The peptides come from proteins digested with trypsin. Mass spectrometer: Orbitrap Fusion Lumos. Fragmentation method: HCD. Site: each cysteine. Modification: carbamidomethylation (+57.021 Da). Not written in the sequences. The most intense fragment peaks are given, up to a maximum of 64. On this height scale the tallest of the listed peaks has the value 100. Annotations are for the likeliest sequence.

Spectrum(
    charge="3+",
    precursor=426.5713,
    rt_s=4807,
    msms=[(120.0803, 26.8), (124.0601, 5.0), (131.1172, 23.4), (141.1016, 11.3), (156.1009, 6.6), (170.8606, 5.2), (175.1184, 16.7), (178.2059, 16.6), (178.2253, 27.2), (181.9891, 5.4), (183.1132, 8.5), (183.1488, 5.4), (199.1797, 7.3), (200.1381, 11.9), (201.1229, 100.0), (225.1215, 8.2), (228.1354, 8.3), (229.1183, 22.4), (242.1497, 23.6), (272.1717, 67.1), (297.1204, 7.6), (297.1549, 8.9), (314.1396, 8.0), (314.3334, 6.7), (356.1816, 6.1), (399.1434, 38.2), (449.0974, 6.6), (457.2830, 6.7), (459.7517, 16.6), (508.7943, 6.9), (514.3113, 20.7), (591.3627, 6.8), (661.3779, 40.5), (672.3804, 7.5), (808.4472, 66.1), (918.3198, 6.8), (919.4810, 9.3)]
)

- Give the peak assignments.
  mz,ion
175.1184,y1
272.1717,y2
514.3113,y3
661.3779,y4
808.4472,y5
229.1183,b2
919.4810,y6-NH3
201.1229,a2
242.1497,internal-LQ
120.0803,imm. F

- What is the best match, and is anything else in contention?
  DLLQFFK[GG]PR (almost certain, 99%)

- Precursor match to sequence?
  That is an error of -0.6 ppm, since the calculated m/z is 426.5715.